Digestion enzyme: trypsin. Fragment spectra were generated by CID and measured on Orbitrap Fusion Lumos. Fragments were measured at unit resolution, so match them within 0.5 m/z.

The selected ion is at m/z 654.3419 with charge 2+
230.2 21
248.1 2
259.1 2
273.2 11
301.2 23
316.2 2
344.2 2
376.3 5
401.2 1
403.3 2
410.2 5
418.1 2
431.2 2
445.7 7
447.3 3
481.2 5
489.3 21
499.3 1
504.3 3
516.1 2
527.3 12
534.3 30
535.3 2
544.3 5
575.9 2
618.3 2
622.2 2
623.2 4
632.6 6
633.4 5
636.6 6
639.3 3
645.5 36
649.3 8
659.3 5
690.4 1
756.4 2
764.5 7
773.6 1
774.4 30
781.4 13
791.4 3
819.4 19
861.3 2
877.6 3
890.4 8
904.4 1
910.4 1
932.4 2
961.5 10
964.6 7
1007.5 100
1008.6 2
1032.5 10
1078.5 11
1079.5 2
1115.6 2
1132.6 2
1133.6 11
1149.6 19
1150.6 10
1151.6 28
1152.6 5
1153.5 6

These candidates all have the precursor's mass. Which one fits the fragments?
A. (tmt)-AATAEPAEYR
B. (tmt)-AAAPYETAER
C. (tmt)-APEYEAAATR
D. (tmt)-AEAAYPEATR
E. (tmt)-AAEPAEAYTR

C
Count of matched b and y ions: 7 for A, 4 for B, 15 for C, 6 for D and 6 for E.

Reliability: firm
Peak assignments: 489.3 (y5), 618.3 (y6), 781.4 (y7), 1007.5 (y9), 504.3 (y9^2), 301.2 (b1), 527.3 (b3), 690.4 (b4), 819.4 (b5), 890.4 (b6), 961.5 (b7), 1032.5 (b8), 1133.6 (b9), 1115.6 (b9-H2O), 273.2 (a1), 499.3 (a3), 791.4 (a5), 645.5 (precursor-H2O^2), 1008.6 (y9+i)